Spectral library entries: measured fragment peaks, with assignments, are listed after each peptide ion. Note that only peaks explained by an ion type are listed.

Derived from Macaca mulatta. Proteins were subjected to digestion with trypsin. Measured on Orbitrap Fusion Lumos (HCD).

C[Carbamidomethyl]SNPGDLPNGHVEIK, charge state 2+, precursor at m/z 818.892
'1275.670': 77 [y(12)]
'1257.663': 8 [y(12)-H2O]
'1178.617': 19 [y(11)]
'1121.591': 12 [y(10)]
'1006.570': 32 [y(9)]
'893.485': 100 [y(8)]
'810.386': 7 [parent-NH3 2+]
'727.277': 7 [b(7)-NH3]
'638.341': 26 [y(12) 2+]
'634.297': 10 [int. PNGHVE]
'631.215': 8 [b(6)]
'505.251': 9 [int. PNGHV]
'488.309': 8 [y(4)]
'389.240': 9 [y(3)]
'383.191': 7 [int. PGDL]
'371.231': 6 [y(3)-H2O]
'362.113': 32 [b(3)]
'345.089': 6 [b(3)-NH3]
'344.103': 23 [b(3)-H2O]
'270.109': 21 [int. PGD]
'260.197': 12 [y(2)]
'248.070': 36 [b(2)]
'243.135': 7 [int. EI]
'230.059': 14 [b(2)-H2O]
'220.076': 7 [a(2)]
'147.113': 9 [y(1)]
Confidence: high

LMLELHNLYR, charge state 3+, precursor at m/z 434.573
'944.493': 42 [y(7)]
'927.483': 5 [y(7)-H2O 13C]
'926.483': 5 [y(7)-H2O]
'815.452': 49 [y(6)]
'702.369': 72 [y(5)]
'685.342': 5 [y(5)-NH3]
'594.814': 14 [y(9) 2+]
'565.311': 68 [y(4)]
'548.286': 5 [y(4)-NH3]
'529.294': 35 [y(8) 2+]
'520.786': 3 [y(8)-NH3 2+]
'493.274': 3 [int. LELH]
'472.752': 13 [y(7) 2+]
'463.747': 15 [y(7)-H2O 2+]
'451.267': 17 [y(3)]
'408.231': 28 [y(6) 2+]
'380.197': 3 [int. ELH]
'374.177': 11 [int. MLE]
'365.193': 5 [int. LHN]
'362.182': 4 [int. ELH-H2O]
'356.218': 3 [int. LEL]
'351.689': 46 [y(5) 2+]
'338.183': 8 [y(2)]
'321.156': 3 [y(2)-NH3]
'252.110': 4 [int. HN]
'251.151': 9 [int. LH]
'245.132': 25 [b(2)]
'243.135': 32 [int. LE]
'223.156': 4 [int. LH-CO]
'217.137': 100 [a(2)]
'215.140': 25 [int. LE-CO]
'175.119': 19 [y(1)]
'136.076': 4 [immonium Y]
Confidence: high